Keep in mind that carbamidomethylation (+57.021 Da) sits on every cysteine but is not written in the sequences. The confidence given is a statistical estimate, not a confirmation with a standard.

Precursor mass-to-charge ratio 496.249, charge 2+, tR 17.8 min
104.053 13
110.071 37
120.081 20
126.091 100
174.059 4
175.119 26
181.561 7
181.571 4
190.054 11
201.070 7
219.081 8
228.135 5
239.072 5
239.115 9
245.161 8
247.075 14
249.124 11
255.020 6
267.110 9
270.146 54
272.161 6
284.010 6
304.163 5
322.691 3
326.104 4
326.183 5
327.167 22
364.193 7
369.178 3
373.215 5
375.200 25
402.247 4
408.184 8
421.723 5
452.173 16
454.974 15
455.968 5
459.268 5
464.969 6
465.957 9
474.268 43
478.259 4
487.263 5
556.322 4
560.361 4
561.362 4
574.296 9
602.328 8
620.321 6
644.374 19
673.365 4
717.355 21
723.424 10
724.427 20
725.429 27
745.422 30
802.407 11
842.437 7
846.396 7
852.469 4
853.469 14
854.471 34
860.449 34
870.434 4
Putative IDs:
1. MDTK[Acetyl]VAER, 0.99
PTMs: acetylation on K4; Molecular formula: C40H70N12O15S; Intensity explained: 39%; Bonds covered: 7 of 7; Protein's organism: Saccharomyces cerevisiae; Observed mass: 990.483 Da; Residues whose order the peaks leave open: none
Marked peaks: 104.053 -> Imm-M, 126.091 -> Imm-K(ac)-NH3, 175.119 -> y1, 219.081 -> a2, 247.075 -> b2, 304.163 -> y2, 322.691 -> y5²⁺, 373.215 -> y6²⁺, 375.200 -> y3, 421.723 -> y7-H2O²⁺, 474.268 -> y4, 644.374 -> y5, 745.422 -> y6, 842.437 -> y7-H2O, 860.449 -> y7
Likely interfering peptide: FEDAEVQR (2+, m/z 497.24): 402.247 -> y3, 602.328 -> y5, 717.355 -> y6, 846.396 -> y7

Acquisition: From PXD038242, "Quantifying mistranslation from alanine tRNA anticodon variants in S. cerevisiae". The sample originates from Saccharomyces cerevisiae. Recorded for this sample: material: cells; medium: medium lacking leucine and uracil. Proteolysis was carried out with trypsin. The instrument in this experiment was Orbitrap Eclipse; ions were fragmented by HCD.